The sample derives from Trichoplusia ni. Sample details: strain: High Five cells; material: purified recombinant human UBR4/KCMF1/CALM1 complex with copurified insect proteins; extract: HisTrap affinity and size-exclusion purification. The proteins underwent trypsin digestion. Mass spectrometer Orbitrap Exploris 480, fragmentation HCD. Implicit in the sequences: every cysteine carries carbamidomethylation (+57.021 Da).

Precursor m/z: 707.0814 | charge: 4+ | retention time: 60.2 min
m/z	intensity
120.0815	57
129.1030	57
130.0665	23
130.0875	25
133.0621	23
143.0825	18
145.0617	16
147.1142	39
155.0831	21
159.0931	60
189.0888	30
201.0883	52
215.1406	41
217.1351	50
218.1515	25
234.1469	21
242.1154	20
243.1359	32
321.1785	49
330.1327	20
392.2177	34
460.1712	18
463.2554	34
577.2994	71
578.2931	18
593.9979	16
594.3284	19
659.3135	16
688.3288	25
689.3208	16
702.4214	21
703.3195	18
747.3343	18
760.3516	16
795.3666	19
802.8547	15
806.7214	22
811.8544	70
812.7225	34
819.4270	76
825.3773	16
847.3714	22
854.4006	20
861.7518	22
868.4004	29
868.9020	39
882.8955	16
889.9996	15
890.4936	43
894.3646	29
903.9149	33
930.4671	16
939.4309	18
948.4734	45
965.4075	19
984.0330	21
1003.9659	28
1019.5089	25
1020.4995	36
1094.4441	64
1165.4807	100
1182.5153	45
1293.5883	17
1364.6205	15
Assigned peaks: 147.11 [y1], 234.15 [y2], 321.18 [y3], 392.22 [y4], 463.26 [y5], 577.30 [y6], 819.43 [y8], 948.47 [y9], 1019.51 [y10], 460.17 [b4], 894.36 [b7], 965.41 [b8], 1094.44 [b9], 1165.48 [b10], 1293.59 [b11], 1364.62 [b12], 747.33 [b13^2], 811.85 [b14^2], 868.40 [b15^2], 903.91 [b16^2], 939.43 [b17^2], 1003.97 [b18^2], 129.10 [y1-H2O], 130.09 [y1-NH3], 688.33 [y7-H2O], 689.32 [y7-NH3], 930.47 [y9-H2O], 802.85 [b14-H2O^2], 189.09 [a2], 143.08 [AA internal], 201.09 [AE internal], 215.14 [EI-CO internal], 243.14 [EI internal], 330.13 [AEE internal], 868.90 [b15^2 iso1]
Likeliest peptide: DTQDYRDAEAKAEEIAAEIENAASSK (99%)
Mods: none
Monoisotopic mass: 2824.2999 Da
Precursor error: -1.2 ppm
Intensity explained: 62%
Neutral mass: 2824.296 Da
Stretches of unproven order: D1-D4, Y5-D7, I19-E20